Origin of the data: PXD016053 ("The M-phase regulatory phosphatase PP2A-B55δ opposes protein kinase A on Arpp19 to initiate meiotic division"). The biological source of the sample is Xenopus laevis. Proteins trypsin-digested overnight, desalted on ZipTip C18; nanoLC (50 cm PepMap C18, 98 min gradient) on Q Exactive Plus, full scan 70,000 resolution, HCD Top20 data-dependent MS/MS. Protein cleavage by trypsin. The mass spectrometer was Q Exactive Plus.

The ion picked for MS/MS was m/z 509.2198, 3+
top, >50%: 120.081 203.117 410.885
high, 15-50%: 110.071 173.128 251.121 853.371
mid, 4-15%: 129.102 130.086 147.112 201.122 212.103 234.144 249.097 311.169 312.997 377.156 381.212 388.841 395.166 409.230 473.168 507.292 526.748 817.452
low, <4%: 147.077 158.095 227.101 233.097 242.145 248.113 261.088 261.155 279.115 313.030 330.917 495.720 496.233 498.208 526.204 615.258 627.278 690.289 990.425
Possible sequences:
- FMEQHPEMDFSK (confidence 99%)
Calculated mass: 1524.6377 Da
Precursor mass error: -0.1 ppm
Explained intensity: 54%
Backbone bonds with an ion: 8 of 11
Fragment assignments:
120.081  imm. F
853.371  y7
251.121  a2
110.071  imm. H
129.102  y1-18
147.112  y1
130.086  y1-17
377.156  b6-17^2+
395.166  int EQH
234.144  y2
381.212  y3
473.168  int PEMD
627.278  y5
227.101  int PE
496.233  y4
526.204  int MEQH
990.425  y8
261.088  int ME
495.720  y8^2+
615.258  y10-18^2+
279.115  b2